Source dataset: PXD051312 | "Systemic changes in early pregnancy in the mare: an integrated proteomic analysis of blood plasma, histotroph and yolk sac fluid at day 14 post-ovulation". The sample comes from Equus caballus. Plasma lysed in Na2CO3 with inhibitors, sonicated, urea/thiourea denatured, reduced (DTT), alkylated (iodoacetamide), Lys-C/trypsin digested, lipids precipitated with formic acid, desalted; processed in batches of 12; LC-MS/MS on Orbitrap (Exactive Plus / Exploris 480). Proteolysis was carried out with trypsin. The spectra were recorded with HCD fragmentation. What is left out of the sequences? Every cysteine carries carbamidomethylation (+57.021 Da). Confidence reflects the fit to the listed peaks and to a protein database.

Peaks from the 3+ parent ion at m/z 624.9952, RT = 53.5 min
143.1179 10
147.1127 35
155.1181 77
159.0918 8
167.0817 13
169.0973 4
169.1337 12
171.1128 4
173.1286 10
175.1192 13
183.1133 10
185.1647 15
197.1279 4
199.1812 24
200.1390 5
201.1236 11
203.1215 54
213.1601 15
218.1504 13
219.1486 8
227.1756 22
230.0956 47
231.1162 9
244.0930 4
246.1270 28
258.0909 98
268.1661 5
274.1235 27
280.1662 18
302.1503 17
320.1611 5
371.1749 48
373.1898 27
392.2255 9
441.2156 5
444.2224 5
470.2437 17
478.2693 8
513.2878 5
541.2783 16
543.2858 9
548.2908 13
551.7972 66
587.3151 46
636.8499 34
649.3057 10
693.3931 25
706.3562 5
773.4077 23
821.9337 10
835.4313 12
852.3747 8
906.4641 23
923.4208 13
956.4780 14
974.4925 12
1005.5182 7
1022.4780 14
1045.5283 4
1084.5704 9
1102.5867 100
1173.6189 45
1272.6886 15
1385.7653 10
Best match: VMPCLVAPVAGRESSTAK
Confidence: secure
Modifications: only the fixed ones
Formula: C79H137N23O25S2
Share of listed intensity explained: 73%
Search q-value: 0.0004
Taxon: Equus caballus
Measured neutral mass: 1871.964 Da
Fragment assignments: 147.1127 y1; 218.1504 y2; 835.4313 y8; 906.4641 y9; 1102.5867 y11; 551.7972 y11(2+); 1173.6189 y12; 587.3151 y12(2+); 1272.6886 y13; 636.8499 y13(2+); 1385.7653 y14; 693.3931 y14(2+); 773.4077 y15(2+); 821.9337 y16(2+); 548.2908 y16(3+); 231.1162 b2; 200.1390 y2-18; 201.1236 y2-17; 1084.5704 y11-18; 543.2858 y11-17(2+); 203.1215 a2; 143.1179 internal VA-28; 169.0973 internal AP; 169.1337 internal PV-28; 171.1128 internal VA; 185.1647 internal LV-28; 197.1279 internal PV; 213.1601 internal LV; 230.0956 internal PC-28; 246.1270 internal CL-28; 258.0909 internal PC; 268.1661 internal VAP; 274.1235 internal CL; 371.1749 internal PCL; 373.1898 internal CLV; 470.2437 internal PCLV; 541.2783 internal PCLVA